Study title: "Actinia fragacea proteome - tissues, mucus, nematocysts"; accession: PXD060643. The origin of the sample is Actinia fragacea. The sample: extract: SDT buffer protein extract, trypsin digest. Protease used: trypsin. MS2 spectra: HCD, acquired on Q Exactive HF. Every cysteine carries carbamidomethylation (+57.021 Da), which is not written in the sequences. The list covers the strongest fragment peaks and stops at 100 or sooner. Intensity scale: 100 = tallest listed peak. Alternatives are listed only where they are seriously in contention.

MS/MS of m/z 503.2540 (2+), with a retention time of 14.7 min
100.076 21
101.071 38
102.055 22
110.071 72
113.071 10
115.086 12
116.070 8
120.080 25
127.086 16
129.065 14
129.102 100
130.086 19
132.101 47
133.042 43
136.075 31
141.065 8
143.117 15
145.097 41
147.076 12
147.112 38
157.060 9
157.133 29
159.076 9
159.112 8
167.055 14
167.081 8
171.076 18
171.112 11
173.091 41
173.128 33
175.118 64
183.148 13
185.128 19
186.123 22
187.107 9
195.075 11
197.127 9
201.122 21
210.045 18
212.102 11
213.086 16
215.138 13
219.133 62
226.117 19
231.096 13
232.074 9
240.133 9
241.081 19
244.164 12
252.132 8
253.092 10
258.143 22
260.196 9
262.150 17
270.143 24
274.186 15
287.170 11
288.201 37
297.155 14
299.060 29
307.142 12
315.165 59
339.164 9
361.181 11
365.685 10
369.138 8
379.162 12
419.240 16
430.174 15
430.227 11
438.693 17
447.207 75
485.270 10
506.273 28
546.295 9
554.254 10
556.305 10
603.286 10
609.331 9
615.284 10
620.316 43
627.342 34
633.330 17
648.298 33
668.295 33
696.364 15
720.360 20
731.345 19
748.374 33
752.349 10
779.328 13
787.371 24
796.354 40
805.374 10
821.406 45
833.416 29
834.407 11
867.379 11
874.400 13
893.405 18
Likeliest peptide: ATGKPTACSL - 0.99
Calculated monoisotopic mass: 1004.4961 Da
Share of listed intensity explained: 21%
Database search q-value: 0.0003
Source protein: Betaine--homocysteine S-methyltransferase 1-like (LOC116294619, A0A6P8HSE7)
Location: 170-179
Neutral mass: 1004.493 Da
Specificity: one end was not made by the enzyme
Order not fixed by the main ion series: A1-T2, G3-K4, P5-T6
Explained peaks:
- 132.10: y1 +L
- 219.13: y2 +S
- 379.16: y3 +C
- 648.30: y6 +PTA
- 833.42: y8 +GK
- 173.09: b2 +AT
- 556.31: b6
- 627.34: b7 +A
- 787.37: b8 +C
- 874.40: b9 +S
- 201.12: y2-H2O
- 212.10: b3-H2O
- 270.14: b6-NH3++
- 609.33: b7-H2O
- 145.10: a2
- 133.04: imm(C(cam))